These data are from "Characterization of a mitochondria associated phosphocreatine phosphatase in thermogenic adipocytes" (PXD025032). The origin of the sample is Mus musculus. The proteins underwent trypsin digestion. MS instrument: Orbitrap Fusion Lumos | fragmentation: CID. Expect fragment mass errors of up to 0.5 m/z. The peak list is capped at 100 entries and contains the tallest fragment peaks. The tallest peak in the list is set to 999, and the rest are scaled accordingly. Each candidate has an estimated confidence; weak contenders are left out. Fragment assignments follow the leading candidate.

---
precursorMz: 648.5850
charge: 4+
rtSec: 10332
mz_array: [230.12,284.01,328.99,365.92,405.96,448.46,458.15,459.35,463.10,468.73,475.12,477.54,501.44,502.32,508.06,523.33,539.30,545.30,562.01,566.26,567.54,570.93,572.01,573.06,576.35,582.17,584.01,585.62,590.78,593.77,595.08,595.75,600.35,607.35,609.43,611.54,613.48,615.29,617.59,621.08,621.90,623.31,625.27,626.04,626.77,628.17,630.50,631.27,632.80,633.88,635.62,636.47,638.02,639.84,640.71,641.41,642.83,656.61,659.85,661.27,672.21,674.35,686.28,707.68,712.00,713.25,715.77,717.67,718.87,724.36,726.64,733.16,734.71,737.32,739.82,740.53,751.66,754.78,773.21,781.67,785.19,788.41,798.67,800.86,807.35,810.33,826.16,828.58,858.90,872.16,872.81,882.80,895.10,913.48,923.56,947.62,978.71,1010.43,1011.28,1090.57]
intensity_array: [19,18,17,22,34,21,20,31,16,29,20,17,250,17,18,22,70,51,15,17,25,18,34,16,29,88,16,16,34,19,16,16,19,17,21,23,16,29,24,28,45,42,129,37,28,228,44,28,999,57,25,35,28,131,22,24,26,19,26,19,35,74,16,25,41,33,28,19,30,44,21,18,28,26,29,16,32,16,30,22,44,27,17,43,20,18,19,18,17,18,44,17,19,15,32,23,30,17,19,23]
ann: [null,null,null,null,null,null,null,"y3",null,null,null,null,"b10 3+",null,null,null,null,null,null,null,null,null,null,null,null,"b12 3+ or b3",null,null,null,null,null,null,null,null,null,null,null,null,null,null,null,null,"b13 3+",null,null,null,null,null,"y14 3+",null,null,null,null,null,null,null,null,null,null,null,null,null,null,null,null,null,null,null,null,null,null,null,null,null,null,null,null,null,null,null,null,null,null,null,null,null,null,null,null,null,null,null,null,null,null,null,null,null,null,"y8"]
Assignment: [TMT6plex]-RPVLDREYQDIEEM[Oxidation]IFHR
Conf.: fair, 80%
Also possible: none of these (speculative, 20%)